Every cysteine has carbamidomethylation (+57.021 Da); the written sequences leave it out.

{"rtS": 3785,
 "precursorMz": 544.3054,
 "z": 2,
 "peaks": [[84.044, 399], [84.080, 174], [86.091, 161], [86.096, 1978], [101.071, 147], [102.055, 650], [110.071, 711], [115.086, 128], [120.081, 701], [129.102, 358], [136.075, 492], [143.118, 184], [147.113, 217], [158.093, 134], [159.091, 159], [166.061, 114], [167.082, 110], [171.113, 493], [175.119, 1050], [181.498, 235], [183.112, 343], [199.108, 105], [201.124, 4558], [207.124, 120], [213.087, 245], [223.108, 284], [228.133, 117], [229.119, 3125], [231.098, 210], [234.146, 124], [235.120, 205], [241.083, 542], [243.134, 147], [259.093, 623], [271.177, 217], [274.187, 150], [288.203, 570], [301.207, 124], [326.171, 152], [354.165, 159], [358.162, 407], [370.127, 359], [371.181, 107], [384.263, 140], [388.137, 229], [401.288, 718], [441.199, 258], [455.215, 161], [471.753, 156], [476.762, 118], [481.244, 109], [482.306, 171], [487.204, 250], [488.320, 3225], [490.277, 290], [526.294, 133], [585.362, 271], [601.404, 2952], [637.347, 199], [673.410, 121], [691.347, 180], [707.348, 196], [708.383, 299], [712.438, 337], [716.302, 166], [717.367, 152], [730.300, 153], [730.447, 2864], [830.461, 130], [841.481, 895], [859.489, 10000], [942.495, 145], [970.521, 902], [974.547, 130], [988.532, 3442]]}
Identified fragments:
175.119  y1 +R
288.203  y2 +L
401.288  y3 +L
488.320  y4 +S
601.404  y5 +L
301.207  y5++
730.447  y6 +E
859.489  y7 +E
988.532  y8 +E
229.119  b2 +VE
358.162  b3 +E
487.204  b4 +E
158.093  y1-NH3
271.177  y2-NH3
384.263  y3-NH3
712.438  y6-H2O
841.481  y7-H2O
970.521  y8-H2O
201.124  a2
231.098  int. EE-CO
241.083  int. EE-H2O
243.134  int. EL
259.093  int. EE
370.127  int. EEE-H2O
388.137  int. EEE
84.044  imm. E-H2O
86.096  imm. L/I
102.055  imm. E
Peptide: VEEELSLLR, 0.99
Mods: none; Formula: C47H82N12O17; Share of listed intensity explained: 80%; Bonds covered: 8 of 8; Protein's organism: Toxoplasma gondii; Observed mass: 1086.596 Da

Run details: Organism: Toxoplasma gondii ME49. Sample details: strain: ME49; extract: in-gel tryptic digest. Digest: trypsin. MS/MS acquired on Orbitrap Eclipse.